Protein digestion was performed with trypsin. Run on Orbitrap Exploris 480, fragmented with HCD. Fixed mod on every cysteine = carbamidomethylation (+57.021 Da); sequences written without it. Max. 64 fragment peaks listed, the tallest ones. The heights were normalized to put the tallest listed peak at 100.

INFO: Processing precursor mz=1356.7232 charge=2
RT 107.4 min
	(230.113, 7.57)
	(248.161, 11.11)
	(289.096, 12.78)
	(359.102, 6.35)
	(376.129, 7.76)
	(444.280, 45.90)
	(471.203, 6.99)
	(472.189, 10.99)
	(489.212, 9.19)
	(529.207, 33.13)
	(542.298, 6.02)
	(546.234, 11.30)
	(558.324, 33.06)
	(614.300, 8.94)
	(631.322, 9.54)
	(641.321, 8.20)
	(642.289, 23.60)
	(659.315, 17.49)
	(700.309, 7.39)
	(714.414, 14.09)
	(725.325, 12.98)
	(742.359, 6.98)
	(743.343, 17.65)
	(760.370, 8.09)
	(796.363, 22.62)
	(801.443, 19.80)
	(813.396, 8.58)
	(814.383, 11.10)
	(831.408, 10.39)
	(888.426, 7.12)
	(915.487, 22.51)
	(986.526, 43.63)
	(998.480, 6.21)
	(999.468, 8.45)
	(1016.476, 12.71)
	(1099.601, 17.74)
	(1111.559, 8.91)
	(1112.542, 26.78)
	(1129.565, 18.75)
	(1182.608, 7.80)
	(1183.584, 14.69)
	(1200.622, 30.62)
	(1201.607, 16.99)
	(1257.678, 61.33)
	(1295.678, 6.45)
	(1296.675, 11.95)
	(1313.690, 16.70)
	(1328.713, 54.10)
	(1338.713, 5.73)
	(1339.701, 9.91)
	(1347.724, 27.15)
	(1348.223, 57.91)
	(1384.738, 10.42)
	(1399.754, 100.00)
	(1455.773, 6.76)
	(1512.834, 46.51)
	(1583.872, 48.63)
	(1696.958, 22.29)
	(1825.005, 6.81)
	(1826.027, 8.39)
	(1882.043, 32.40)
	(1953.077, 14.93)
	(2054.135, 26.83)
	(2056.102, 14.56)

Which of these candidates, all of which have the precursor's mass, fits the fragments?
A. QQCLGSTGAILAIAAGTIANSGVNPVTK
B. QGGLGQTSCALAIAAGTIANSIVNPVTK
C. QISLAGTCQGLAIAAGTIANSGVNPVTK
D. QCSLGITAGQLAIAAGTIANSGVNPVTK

Answer: D, QCSLGITAGQLAIAAGTIANSGVNPVTK. Matching b and y ions: 20 for A, 3 for B, 22 for C and 31 for D.

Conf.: firm
Peak annotations: 230.113 is int. TAG | 248.161 is y2+ | 289.096 is b2+ | 359.102 is b3-NH3+ | 376.129 is b3+ | 444.280 is y4+ | 471.203 is b4-H2O+ | 472.189 is b4-NH3+ | 489.212 is b4+ | 529.207 is b5-NH3+ | 546.234 is b5+ | 558.324 is y5+ | 631.322 is a6+ | 642.289 is b6-NH3+ | 659.315 is b6+ | 714.414 is y7+ | 742.359 is b7-H2O+ | 743.343 is b7-NH3+ | 760.370 is b7+ | 801.443 is y8+ | 813.396 is b8-H2O+ | 814.383 is b8-NH3+ | 831.408 is b8+ | 888.426 is b9+ | 915.487 is y9+ | 986.526 is y10+ | 998.480 is b10-H2O+ | 999.468 is b10-NH3+ | 1016.476 is b10+ | 1099.601 is y11+ | 1111.559 is b11-H2O+ | 1112.542 is b11-NH3+ | 1129.565 is b11+ | 1182.608 is b12-H2O+ | 1183.584 is b12-NH3+ | 1257.678 is y13+ | 1295.678 is b13-H2O+ | 1296.675 is b13-NH3+ | 1313.690 is b13+ | 1328.713 is y14+ | 1347.724 is parent-H2O++ | 1348.223 is parent-NH3++ | 1384.738 is b14+ | 1399.754 is y15+ | 1455.773 is b15+ | 1512.834 is y16+ | 1583.872 is y17+ | 1696.958 is y18+ | 1825.005 is y19+ | 1882.043 is y20+ | 1953.077 is y21+ | 2054.135 is y22+